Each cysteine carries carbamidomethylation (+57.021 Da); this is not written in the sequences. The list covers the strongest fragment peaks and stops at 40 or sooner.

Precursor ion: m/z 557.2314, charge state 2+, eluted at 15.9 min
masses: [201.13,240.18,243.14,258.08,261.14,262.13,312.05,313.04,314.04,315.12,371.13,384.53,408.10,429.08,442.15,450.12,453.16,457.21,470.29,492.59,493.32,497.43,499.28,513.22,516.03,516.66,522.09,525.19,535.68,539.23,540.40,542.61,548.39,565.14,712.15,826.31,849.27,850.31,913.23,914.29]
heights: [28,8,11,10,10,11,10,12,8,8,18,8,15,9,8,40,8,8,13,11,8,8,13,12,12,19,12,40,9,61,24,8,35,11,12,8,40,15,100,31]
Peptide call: TVSNM(+15.99)DGMDK
Estimated probability: 98%
Other possibilities: none in contention
Modifications: oxidation on M5
Monoisotopic mass: 1112.4478 Da
Precursor mass error: +0.4 ppm
Neutral mass: 1112.448 Da
Order taken from the database: T1-V2, G7-M8, D9-K10
Fragment matches:
913.23: y8
450.12: y4
548.39: precursor-H2O 2+
914.29: y8 iso1
201.13: b2
712.15: y6
262.13: y2
565.14: y5
457.21: y8 2+
826.31: y7

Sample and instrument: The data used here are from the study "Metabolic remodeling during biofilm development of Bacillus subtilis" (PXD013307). The sample originates from Bacillus subtilis subsp. subtilis NCIB 3610 = ATCC 6051 = DSM 10. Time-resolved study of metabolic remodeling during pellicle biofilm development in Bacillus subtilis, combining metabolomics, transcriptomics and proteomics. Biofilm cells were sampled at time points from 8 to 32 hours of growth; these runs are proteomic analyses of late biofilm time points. Sample conditions: strain: NCIB 3610; material: pellicle biofilm cells; time: 32 h. enzyme=trypsin. The data were collected using HCD fragmentation. The fragment scans are low resolution (about ±0.5 m/z).